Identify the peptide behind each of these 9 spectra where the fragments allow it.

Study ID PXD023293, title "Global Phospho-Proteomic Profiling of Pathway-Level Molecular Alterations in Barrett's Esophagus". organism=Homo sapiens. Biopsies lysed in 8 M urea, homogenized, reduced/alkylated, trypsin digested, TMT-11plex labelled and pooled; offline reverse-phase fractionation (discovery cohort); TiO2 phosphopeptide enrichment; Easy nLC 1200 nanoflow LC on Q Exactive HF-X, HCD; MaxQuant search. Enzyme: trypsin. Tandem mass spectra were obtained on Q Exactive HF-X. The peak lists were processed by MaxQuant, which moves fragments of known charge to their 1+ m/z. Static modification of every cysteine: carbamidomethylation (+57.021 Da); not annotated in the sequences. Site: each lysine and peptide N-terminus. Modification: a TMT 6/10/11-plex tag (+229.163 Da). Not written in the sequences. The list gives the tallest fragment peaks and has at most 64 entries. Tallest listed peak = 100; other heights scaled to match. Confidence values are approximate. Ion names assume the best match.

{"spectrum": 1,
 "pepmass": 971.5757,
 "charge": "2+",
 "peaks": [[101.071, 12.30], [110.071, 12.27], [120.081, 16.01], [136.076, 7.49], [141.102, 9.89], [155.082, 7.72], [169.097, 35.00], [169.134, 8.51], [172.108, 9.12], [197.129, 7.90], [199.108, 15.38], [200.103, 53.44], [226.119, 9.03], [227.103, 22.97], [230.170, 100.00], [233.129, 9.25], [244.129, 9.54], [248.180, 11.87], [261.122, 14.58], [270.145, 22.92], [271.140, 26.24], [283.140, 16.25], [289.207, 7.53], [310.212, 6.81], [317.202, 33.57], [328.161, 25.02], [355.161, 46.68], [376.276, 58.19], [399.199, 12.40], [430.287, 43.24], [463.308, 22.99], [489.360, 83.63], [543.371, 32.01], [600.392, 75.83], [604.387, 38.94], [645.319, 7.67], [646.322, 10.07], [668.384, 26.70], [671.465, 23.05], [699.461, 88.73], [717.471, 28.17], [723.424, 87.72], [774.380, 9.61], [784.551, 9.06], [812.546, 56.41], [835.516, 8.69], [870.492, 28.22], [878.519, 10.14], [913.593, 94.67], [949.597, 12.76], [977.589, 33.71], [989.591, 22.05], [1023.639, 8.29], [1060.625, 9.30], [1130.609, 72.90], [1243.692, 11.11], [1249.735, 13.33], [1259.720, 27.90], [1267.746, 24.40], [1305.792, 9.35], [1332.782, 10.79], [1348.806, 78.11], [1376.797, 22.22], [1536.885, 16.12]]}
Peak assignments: imm. F 120.081, imm. Y 136.076, whole tag 230.170, a_1 289.207, int VIP 310.212, b_1 317.202, y_1 376.276, b_2 430.287, y_2 463.308, b_3 543.371, b_4 600.392, a_5 671.465, b_5 699.461, y_4 723.424, a_6 784.551, b_6 812.546, y_5 870.492, y_7 1130.609, y_8 1243.692
ID: SIIGVIPYFPYSK
Chance of being right: 0.99
Calculated monoisotopic mass: 1941.1381 Da
Taxon: Homo sapiens

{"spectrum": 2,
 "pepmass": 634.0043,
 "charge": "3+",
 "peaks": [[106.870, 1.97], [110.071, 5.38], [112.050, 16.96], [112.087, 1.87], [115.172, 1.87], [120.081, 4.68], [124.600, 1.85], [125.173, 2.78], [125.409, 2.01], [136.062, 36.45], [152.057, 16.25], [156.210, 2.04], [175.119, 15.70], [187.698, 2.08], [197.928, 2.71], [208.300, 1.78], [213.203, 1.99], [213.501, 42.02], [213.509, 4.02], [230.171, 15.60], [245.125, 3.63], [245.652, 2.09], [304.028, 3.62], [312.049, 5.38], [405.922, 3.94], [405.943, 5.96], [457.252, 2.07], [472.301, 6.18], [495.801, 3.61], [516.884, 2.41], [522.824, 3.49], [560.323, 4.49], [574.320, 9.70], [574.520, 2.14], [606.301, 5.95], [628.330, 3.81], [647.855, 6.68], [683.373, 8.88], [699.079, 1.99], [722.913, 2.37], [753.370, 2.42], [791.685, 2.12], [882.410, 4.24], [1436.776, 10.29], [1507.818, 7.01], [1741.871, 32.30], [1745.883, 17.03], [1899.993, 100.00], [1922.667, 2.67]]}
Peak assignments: imm. R-NH3 112.087, imm. F 120.081, y_1 175.119, whole tag 230.171, y_2-NH3 245.125, b_6^2 574.320, y_6 606.301, precursor-NH3^3 628.330, b_7^2 647.855, b_8^2 683.373, y_7 753.370, y_8 882.410, b_9 1436.776, b_10 1507.818, precursor 1899.993
ID: TKNSEEFAAAMSR
Chance of being right: 0.99
Calculated monoisotopic mass: 1898.9926 Da
Taxon: Homo sapiens

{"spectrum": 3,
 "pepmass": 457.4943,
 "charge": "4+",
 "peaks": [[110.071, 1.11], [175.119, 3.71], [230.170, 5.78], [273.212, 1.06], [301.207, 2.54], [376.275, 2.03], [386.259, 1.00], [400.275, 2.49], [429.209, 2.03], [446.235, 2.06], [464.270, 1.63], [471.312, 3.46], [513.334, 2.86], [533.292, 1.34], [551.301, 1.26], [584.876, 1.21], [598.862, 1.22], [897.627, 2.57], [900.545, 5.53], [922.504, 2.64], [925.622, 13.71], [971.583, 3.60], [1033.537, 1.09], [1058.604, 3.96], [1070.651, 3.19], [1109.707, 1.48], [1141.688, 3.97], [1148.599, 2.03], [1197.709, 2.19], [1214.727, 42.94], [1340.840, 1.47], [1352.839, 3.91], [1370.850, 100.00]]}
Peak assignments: imm. H 110.071, whole tag 230.170, y_1 376.275, b_2 464.270, y_2 513.334, b_3-H2O 533.292, b_3 551.301, y_7 922.504, y_8-H2O 1033.537, y_9 1148.599
ID: SFSQPEAGGSHHK
Chance of being right: 0.90
Calculated monoisotopic mass: 1825.9477 Da
Taxon: Homo sapiens

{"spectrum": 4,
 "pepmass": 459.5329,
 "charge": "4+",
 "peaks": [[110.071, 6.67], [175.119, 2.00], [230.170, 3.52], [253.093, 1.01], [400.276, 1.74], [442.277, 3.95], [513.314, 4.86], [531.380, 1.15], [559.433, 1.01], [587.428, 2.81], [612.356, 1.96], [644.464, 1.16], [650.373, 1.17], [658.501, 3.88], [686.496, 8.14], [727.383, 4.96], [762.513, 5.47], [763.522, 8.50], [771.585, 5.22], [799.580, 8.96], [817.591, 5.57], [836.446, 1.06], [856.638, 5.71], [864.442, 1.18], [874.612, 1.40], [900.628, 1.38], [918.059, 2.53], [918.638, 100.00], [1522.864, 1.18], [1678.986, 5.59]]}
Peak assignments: whole tag 230.170, precursor^2 918.059
ID: QEFNKRPTK
Chance of being right: 0.60
Alternatives: something else, probability 0.40

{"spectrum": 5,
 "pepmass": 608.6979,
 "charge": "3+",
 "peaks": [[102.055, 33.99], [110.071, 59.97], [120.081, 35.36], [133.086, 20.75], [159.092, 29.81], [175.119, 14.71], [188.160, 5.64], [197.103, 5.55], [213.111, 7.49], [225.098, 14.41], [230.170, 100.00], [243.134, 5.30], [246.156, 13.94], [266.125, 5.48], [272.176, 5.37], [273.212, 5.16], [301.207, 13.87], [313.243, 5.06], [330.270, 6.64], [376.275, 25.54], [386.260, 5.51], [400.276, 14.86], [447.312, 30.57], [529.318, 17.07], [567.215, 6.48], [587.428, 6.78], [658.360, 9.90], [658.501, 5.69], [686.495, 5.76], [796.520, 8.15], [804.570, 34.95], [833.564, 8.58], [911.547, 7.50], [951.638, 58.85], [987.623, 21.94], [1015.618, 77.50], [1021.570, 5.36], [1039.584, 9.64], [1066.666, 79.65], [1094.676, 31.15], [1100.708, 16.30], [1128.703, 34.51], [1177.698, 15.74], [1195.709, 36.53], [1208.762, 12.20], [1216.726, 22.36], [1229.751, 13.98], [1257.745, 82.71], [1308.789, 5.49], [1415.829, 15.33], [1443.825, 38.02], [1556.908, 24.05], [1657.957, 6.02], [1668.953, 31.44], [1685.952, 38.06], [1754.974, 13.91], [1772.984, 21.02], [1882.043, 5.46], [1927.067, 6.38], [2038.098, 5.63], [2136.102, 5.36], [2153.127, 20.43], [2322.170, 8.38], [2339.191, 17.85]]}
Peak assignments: imm. E 102.055, imm. F 120.081, y_1 175.119, whole tag 230.170, y_2 246.156, b_1 587.428, a_2 658.501, b_2 686.495, b_3 833.564, b_5 1094.676
ID: KVFFNILEEAR
Chance of being right: 0.90
Calculated monoisotopic mass: 1823.0711 Da
Taxon: Homo sapiens

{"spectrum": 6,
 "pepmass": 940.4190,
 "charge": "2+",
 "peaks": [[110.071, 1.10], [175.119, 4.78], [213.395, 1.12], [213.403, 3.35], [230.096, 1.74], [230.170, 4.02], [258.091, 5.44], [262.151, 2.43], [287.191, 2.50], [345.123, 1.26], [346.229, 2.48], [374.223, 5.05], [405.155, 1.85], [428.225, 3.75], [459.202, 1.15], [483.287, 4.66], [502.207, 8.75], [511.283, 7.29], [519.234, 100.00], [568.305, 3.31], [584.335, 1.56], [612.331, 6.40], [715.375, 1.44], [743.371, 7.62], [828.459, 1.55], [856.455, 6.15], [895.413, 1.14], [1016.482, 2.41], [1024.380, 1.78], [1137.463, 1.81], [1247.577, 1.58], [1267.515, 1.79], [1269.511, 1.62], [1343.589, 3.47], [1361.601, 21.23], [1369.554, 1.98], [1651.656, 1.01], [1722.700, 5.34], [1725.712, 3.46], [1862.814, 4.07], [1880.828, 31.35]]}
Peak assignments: imm. H 110.071, y_1 175.119, int PC-CO 230.096, whole tag 230.170, int PC 258.091, y_2 262.151, b_1 287.191, int PCS 345.123, a_2 346.229, b_2 374.223, y_3-NH3 405.155, a_3 483.287, y_4-NH3 502.207, b_3 511.283, y_4 519.234, a_4 584.335, b_4 612.331, a_5 715.375, b_5 743.371, a_6 828.459, b_6 856.455, b_7 1016.482, y_8 1024.380, y_9 1137.463, b_10-H2O 1343.589, b_10 1361.601, y_11 1369.554
ID: GSHTMLCTEDPCSR
Chance of being right: 0.99
Calculated monoisotopic mass: 1878.8225 Da
Taxon: Homo sapiens

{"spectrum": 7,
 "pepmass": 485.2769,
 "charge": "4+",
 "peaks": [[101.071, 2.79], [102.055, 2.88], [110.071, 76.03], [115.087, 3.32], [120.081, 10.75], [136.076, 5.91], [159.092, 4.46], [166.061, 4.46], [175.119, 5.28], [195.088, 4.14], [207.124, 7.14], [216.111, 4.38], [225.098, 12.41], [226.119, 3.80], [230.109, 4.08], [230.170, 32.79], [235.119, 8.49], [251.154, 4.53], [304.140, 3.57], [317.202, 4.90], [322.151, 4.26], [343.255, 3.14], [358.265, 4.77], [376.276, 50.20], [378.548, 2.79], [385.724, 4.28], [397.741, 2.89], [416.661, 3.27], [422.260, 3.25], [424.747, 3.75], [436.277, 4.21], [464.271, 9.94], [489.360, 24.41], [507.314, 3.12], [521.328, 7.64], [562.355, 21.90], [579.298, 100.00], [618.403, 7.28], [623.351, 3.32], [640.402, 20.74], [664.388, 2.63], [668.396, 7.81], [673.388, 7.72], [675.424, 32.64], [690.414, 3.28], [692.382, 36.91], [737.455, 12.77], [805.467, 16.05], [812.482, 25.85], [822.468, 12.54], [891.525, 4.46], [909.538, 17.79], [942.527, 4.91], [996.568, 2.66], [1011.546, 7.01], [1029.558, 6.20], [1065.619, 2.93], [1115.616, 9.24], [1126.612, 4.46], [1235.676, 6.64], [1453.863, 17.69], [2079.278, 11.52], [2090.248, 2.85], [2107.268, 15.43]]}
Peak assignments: imm. E 102.055, imm. H 110.071, imm. F 120.081, int HG 195.088, int PH-CO 207.124, int HS 225.098, whole tag 230.170, int PH 235.119, int HSP-H2O 304.140, b_1 317.202, int HSP 322.151, y_1-H2O 358.265, y_1 376.276, y_8^3 378.548, y_5-H2O^2 397.741, a_2 436.277, b_2 464.271, y_2 489.360, b_3 579.298, y_3 618.403, a_4 664.388, y_4 675.424, b_4 692.382, b_5 805.467, y_5 812.482, y_6-H2O 891.525, y_6 909.538, b_6 942.527, y_7 996.568, b_7-H2O 1011.546, b_7 1029.558, y_8-H2O 1115.616, b_8 1126.612
ID: SFDLIHSPHGELK
Chance of being right: 0.99
Calculated monoisotopic mass: 1937.0776 Da
Taxon: Homo sapiens

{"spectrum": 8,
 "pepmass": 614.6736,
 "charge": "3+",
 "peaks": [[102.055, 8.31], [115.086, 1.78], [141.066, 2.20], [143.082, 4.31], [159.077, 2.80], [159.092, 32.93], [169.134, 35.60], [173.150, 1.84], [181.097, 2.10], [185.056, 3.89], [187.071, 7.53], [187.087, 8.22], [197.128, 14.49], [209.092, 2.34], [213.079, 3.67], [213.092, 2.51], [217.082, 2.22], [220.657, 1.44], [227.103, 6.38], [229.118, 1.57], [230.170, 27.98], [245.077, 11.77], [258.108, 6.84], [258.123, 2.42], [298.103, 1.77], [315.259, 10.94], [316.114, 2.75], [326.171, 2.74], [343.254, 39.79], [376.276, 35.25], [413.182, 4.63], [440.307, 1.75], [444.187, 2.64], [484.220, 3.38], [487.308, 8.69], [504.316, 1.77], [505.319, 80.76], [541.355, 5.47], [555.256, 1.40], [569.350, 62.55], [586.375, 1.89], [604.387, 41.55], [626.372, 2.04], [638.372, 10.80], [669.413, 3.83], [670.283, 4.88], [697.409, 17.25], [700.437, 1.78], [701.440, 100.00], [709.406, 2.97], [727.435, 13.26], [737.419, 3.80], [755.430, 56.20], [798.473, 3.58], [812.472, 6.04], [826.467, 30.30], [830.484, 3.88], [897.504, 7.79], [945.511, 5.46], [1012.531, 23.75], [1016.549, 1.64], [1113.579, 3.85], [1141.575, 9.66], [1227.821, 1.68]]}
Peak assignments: imm. E 102.055, int AA-CO 115.086, int AA 143.082, int AD-CO 159.077, imm. W 159.092, int PV-CO 169.134, int AD 187.071, int PV 197.128, int PE-H2O 209.092, int DE-CO 217.082, int PE 227.103, int VE 229.118, whole tag 230.170, int DE 245.077, int AAD 258.108, int WA 258.123, int ADE-H2O 298.103, a_1 315.259, int ADE 316.114, int EPV 326.171, b_1 343.254, y_1 376.276, int PEW 413.182, b_2 440.307, int WAAD 444.187, int PEWA 484.220, y_2-H2O 487.308, y_2 505.319, a_3 541.355, int PEWAA 555.256, b_3 569.350, y_3-H2O 586.375, y_3 604.387, int PEWAAD 670.283, y_4 701.440, a_4 727.435, b_4-H2O 737.419, b_4 755.430, a_5 798.473, y_5-H2O 812.472, b_5 826.467, y_5 830.484, b_6 897.504, y_6 945.511, b_7 1012.531, y_7 1016.549, a_8 1113.579, b_8 1141.575
ID: LPEWAADEPVEK
Chance of being right: 0.99
Calculated monoisotopic mass: 1840.9977 Da
Taxon: Homo sapiens

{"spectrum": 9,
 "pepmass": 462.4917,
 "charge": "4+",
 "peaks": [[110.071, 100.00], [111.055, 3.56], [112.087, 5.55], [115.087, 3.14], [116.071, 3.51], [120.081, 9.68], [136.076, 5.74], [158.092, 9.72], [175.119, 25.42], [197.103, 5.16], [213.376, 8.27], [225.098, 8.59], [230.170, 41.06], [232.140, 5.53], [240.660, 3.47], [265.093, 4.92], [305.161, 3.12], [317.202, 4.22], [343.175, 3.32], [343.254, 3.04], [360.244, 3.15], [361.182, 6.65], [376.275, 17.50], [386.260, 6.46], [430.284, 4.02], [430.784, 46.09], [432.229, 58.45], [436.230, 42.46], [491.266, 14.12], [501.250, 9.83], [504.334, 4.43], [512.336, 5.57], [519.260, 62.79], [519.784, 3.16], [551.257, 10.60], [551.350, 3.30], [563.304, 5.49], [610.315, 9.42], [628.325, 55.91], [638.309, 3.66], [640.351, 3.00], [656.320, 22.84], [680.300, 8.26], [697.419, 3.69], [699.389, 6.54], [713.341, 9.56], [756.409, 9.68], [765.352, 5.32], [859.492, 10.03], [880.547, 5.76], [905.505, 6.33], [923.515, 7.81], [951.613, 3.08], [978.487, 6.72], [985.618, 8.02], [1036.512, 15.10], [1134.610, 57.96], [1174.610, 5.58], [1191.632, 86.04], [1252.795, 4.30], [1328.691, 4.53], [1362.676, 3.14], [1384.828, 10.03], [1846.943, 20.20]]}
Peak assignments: imm. H 110.071, imm. R-NH3 112.087, imm. F 120.081, y_1-NH3 158.092, y_1 175.119, int SH-CO 197.103, int SH 225.098, whole tag 230.170, y_2-NH3 305.161, b_1 317.202, b_2 432.229, y_4 436.230, a_3 491.266, b_3-H2O 501.250, int GPK 512.336, b_3 519.260, y_5 551.257, a_4 628.325, b_4-H2O 638.309, b_4 656.320, y_6 680.300, int PKED 699.389, b_5 713.341, int PKEDG 756.409, y_8 1134.610, y_9-NH3 1174.610, y_9 1191.632, y_10 1328.691, precursor 1846.943
ID: SDSHGPKEDGGFR
Chance of being right: 0.99
Calculated monoisotopic mass: 1845.9375 Da
Taxon: Homo sapiens